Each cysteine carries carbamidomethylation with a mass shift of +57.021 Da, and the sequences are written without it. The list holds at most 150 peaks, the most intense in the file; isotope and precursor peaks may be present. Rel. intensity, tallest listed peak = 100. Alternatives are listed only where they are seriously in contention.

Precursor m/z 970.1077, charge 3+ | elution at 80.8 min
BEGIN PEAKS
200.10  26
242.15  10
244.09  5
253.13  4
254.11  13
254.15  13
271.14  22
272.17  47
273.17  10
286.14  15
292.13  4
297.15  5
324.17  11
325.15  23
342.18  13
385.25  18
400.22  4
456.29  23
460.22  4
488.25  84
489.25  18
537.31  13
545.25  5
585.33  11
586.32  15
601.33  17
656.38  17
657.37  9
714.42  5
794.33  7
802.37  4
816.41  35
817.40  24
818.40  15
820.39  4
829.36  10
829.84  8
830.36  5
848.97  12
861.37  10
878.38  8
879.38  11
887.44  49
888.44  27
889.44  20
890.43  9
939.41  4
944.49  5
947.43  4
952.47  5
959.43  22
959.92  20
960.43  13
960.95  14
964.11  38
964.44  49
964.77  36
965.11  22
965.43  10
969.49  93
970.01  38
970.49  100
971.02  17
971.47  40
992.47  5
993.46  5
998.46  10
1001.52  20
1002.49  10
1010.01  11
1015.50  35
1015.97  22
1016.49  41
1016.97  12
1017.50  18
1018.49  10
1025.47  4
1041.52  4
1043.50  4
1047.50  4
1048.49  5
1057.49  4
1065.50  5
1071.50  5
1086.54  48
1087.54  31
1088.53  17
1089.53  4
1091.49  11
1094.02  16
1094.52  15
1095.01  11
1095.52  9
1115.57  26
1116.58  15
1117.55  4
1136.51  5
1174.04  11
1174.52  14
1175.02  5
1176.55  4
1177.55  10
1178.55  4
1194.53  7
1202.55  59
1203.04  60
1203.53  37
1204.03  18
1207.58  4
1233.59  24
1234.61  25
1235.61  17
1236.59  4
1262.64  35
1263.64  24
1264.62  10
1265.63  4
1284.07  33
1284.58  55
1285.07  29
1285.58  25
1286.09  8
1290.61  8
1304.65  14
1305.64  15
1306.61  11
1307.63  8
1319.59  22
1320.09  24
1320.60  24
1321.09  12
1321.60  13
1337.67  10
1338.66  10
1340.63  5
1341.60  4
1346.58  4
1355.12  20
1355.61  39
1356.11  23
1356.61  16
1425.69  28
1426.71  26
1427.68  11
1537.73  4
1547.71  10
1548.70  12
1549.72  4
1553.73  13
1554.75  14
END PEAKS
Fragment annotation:
272.17,y(2)
385.25,y(3)
456.29,y(4)
585.33,y(5)
656.38,y(6)
816.41,y(7)
887.44,y(8)
1015.50,y(9)
1086.54,y(10)
1233.59,y(11)
1304.65,y(12)
959.43,y(18)^2
1015.97,y(19)^2
1065.50,y(20)^2
1094.02,y(21)^2
1174.04,y(22)^2
1202.55,y(23)^2
1284.07,y(24)^2
1319.59,y(25)^2
1355.12,y(26)^2
200.10,b(2)
271.14,b(3)
342.18,b(4)
878.38,b(9)
1048.49,b(11)
1176.55,b(12)
998.46,y(9)-17
1346.58,y(26)-17^2
253.13,b(3)-18
254.11,b(3)-17
324.17,b(4)-18
325.15,b(4)-17
861.37,b(9)-17
964.11,precursor-18^3
292.13,internal QY
817.40,y(7) isotope
818.40,y(7) 2nd isotope
888.44,y(8) isotope
889.44,y(8) 2nd isotope
964.44,precursor-18^3 isotope
964.77,precursor-18^3 2nd isotope
965.11,precursor-18^3 3rd isotope
1087.54,y(10) isotope
1088.53,y(10) 2nd isotope
1089.53,y(10) 3rd isotope
1094.52,y(21)^2 isotope
1095.01,y(21)^2 2nd isotope
1095.52,y(21)^2 3rd isotope
1284.58,y(24)^2 isotope
1285.07,y(24)^2 2nd isotope
1285.58,y(24)^2 3rd isotope
1320.09,y(25)^2 isotope
1320.60,y(25)^2 2nd isotope
1321.09,y(25)^2 3rd isotope
Likeliest peptide: QAAAYGCGVLGQYGGEAFAQACAEALPR + a sodium ion in place of a proton (+21.982 Da) (site open) (confidence 90%)
Precursor neutral mass: 2907.301 Da

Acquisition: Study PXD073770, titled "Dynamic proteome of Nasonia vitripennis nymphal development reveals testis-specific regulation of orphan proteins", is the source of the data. The sample comes from Nasonia vitripennis. Proteomic profiling of heads, legs and testes of Nasonia vitripennis males across four successive pupal stages (white, red-eyed white, bicolor, black nymph), with a focus on testis differentiation. Each tissue and stage was sampled as three independent pools of 64 wasps. Digestion: trypsin. Note that the instrument was Q Exactive HF.